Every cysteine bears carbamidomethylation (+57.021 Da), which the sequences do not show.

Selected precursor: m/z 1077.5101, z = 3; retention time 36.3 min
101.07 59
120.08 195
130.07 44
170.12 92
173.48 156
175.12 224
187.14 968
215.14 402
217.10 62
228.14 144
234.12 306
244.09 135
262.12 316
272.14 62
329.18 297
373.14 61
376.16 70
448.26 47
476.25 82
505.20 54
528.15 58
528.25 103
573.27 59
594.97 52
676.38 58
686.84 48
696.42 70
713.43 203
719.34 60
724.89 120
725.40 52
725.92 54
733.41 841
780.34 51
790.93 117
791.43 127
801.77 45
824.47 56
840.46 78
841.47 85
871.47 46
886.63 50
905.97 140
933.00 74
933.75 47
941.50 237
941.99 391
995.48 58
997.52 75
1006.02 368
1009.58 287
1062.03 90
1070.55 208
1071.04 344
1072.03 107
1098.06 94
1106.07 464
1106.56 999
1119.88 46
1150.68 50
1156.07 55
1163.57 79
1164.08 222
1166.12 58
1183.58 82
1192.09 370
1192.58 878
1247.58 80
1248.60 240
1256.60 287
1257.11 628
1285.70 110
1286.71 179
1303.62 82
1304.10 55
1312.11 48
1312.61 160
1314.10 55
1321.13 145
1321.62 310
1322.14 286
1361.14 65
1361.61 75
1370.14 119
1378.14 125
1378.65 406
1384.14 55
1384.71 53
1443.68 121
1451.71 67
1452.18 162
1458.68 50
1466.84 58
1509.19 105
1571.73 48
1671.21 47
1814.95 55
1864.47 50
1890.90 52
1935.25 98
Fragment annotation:
m/z 101.07: imm. Q
m/z 120.08: imm. F
m/z 175.12: y1
m/z 187.14: a2
m/z 215.14: b2
m/z 228.14: int(LN)
m/z 234.12: int(NF-CO)
m/z 244.09: int(NE)
m/z 262.12: int(NF)
m/z 272.14: y2-NH3
m/z 329.18: b3
m/z 376.16: int(NFN)
m/z 448.26: y7-NH3++
m/z 476.25: b4
m/z 505.20: int(NFNE)
m/z 573.27: b5-NH3
m/z 676.38: y10++
m/z 696.42: y5-NH3
m/z 713.43: y5
m/z 719.34: b6
m/z 724.89: y11-NH3++
m/z 733.41: y11++
m/z 790.93: y12++
m/z 791.43: y12++ isotope
m/z 824.47: y6-NH3
m/z 840.46: y13++
m/z 905.97: y14++
m/z 933.00: y15-NH3++
m/z 941.50: y15++
m/z 1006.02: y16++
m/z 1009.58: y8
m/z 1062.03: y17-NH3++
m/z 1070.55: y17++
m/z 1071.04: y17++ isotope
m/z 1106.07: y18++
m/z 1163.57: y19++
m/z 1183.58: y20-NH3++
m/z 1192.09: y20++
m/z 1192.58: y20++ isotope
m/z 1247.58: y21-H2O++
m/z 1256.60: y21++
m/z 1257.11: y21++ isotope
m/z 1312.11: y22-H2O++
m/z 1312.61: y22-NH3++
m/z 1321.13: y22++
m/z 1378.14: y23++
Peptide matches:
1. TLNFNEEGDAEEAMVDNWRPAQPLK[hydroxyisobutyryl]NR	highly likely
Elemental formula: C138H212N40O48S
Calculated monoisotopic mass: 3229.5098 Da
Mass error: -0.4 ppm
Cleavages seen: 19 of 26
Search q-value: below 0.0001
Order taken from the database: T1-L2, W18-R19, P20-Q22, P23-N26

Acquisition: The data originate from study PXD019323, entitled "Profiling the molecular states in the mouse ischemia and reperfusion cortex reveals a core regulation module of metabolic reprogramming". Sampled organism(s): Mus musculus. Enzymatic digestion was performed using trypsin. Setup: Q Exactive Plus, HCD.